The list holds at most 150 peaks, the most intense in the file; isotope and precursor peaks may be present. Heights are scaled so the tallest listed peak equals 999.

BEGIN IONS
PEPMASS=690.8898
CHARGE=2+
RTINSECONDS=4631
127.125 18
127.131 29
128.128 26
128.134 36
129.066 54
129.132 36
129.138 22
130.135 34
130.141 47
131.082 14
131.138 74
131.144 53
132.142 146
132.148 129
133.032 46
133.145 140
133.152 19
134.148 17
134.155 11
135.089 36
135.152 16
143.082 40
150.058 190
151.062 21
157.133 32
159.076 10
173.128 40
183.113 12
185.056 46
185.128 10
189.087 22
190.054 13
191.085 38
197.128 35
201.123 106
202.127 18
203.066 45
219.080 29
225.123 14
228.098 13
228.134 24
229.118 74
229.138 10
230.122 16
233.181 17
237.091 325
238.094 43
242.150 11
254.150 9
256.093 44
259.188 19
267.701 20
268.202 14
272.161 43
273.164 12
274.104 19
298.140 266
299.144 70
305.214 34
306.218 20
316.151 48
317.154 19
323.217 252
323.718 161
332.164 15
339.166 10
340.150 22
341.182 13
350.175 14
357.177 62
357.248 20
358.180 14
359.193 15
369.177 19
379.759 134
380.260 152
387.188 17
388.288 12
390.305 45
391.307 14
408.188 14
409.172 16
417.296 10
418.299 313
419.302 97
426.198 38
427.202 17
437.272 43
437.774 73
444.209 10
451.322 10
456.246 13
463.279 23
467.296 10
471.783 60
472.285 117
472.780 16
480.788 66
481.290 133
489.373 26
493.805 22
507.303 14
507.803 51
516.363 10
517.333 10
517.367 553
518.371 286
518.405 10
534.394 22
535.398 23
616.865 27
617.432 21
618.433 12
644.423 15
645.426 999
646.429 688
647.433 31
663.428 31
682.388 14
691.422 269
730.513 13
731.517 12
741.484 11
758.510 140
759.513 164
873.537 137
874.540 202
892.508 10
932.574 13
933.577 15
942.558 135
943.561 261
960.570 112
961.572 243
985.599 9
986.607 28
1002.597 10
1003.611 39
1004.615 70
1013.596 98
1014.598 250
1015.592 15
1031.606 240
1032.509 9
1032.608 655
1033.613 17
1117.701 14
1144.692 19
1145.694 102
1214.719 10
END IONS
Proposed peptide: (tmtpro)-LVQLDSAISM, 99%
PTMs: a TMTpro tag on the N-terminus; Formula: C54[13C]7H106N12[15N]2O19S; Precursor mass error: -0.3 ppm; Share of listed intensity explained: 60%; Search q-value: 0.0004; Organism: Mus musculus; Peptide ends: one end was not made by the enzyme; Stretches of unproven order: none
Fragment annotation: 645.426 is b3; 646.429 is b3 isotope; 517.367 is b2; 237.091 is y2; 418.299 is b1; 518.371 is b2 isotope; 298.140 is LDS-H2O internal; 1031.606 is b7; 150.058 is y1; 132.142 is reporter; 758.510 is b4; 133.145 is reporter; 873.537 is b5; 942.558 is b6-H2O; 132.148 is reporter; 960.570 is b6; 201.123 is IS internal; 1013.596 is b7-H2O; 419.302 is b1 isotope; 131.138 is reporter; 229.118 is LD internal; 299.144 is LDS-H2O internal isotope; 357.177 is QLD internal; 131.144 is reporter; 316.151 is LDS internal; 130.141 is reporter; 185.056 is DS-H2O internal; 390.305 is a1; 203.066 is DS internal; 256.093 is DSA-H2O internal; 238.094 is y2 isotope; 272.161 is SAI internal; 173.128 is IS-CO internal; 1003.611 is a7; 129.132 is reporter; 128.134 is reporter; 130.135 is reporter; 305.214 is tag ion; 157.133 is AI-CO internal; 647.433 is b3 2nd isotope; 219.080 is y2-H2O; 127.131 is reporter; 489.373 is a2; 128.128 is reporter; 228.134 is VQ internal; 129.138 is reporter; 151.062 is y1 isotope; 617.432 is a3; 274.104 is DSA internal; 133.152 is reporter; 1144.692 is b8; 317.154 is LDS internal isotope; 127.125 is reporter; 202.127 is IS internal isotope; 134.148 is reporter; 387.188 is LDSA internal; 135.152 is reporter; 230.122 is LD internal isotope; 332.164 is y3-H2O; 933.577 is a6 isotope; 359.193 is SAIS internal; 358.180 is QLD internal isotope; 391.307 is a1 isotope; 350.175 is y3; 131.082 is SA-CO internal; 456.246 is VQLD internal; 932.574 is a6; 730.513 is a4; 273.164 is SAI internal isotope; 618.433 is a3 isotope; 183.113 is IS-H2O internal; 242.150 is QL internal; 134.155 is reporter; 741.484 is b4-NH3; 444.209 is QLDS internal; 159.076 is SA internal; 185.128 is AI internal; 254.150 is SAI-H2O internal

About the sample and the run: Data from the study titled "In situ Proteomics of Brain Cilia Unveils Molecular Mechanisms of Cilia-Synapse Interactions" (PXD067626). Organism: Mus musculus. The sample: extract: streptavidin-enriched biotinylated proteins; fraction: fraction 6. The digest was prepared with trypsin. Dissociation method: HCD.